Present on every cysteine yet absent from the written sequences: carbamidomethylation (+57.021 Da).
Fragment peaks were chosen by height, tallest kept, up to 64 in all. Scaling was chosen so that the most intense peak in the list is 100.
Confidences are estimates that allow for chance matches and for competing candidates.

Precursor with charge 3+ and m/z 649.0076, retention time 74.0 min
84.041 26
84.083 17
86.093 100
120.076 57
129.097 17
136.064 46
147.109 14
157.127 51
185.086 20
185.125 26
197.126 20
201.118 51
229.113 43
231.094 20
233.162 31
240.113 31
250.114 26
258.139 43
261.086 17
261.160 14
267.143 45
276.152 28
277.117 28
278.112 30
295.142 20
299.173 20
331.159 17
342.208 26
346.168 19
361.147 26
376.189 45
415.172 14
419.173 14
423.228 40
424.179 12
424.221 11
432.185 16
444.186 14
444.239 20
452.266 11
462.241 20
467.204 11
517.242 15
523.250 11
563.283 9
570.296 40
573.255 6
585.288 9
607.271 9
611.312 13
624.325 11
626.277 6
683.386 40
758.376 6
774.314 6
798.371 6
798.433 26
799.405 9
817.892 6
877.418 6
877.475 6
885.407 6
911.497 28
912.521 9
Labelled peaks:
m/z 147.109: y1
m/z 276.152: y2
m/z 423.228: y3
m/z 570.296: y4
m/z 683.386: y5
m/z 342.208: y5++
m/z 798.433: y6
m/z 911.497: y7
m/z 185.125: b2
m/z 299.173: b3
m/z 462.241: b4
m/z 563.283: b5
m/z 258.139: y2-H2O
m/z 444.239: b4-H2O
m/z 376.189: int. DLF
m/z 84.083: immonium K-NH3
Best match: ALNYTTEQILDLFFEK - 0.99
Modified residues: none; Formula: C91H137N19O28; Error: +6.6 ppm; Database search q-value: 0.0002; Observed mass: 1944.001 Da; Order not fixed by the main ion series: A1-L2, T6-I9

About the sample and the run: The digest was prepared with trypsin.